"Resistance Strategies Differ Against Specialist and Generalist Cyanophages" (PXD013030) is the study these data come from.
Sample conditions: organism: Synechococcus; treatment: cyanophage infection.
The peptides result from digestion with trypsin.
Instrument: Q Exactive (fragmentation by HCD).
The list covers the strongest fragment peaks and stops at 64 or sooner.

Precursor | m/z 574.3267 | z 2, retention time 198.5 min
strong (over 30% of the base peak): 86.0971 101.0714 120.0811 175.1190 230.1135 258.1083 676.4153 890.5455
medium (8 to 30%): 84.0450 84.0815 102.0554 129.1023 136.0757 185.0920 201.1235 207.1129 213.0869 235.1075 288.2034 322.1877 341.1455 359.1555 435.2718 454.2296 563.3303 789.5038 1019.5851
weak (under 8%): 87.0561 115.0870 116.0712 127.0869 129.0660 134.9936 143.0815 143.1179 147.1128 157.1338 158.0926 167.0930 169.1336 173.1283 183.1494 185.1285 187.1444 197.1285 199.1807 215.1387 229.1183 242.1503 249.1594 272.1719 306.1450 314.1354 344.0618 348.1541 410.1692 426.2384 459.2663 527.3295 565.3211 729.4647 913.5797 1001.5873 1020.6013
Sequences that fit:
  (+57.02)-AETLLQLFR: strong, 85%
PTMs: carbamidomethylation on the N-terminus
Formula: C52H86N14O15
Precursor mass error: -0.7 ppm
Cleavages seen: 8 of 8
Stretches of unproven order: none
Identified fragments: imm E-H2O 84.05, imm L/I 86.10, a(1) 101.07, imm E 102.06, imm F 120.08, b(1) 129.07, y(1)-NH3 158.09, y(1) 175.12, int(TL-CO) 187.14, int(TL-H2O) 197.13, int(TL) 215.14, a(2) 230.11, int(LQ) 242.15, b(2) 258.11, y(2) 322.19, b(3)-H2O 341.15, b(3) 359.16, y(3) 435.27, b(4)-H2O 454.23, y(4) 563.33, parent-H2O^2 565.32, y(5) 676.42, y(6) 789.50, y(7) 890.55, y(8)-H2O 1001.59, y(8) 1019.59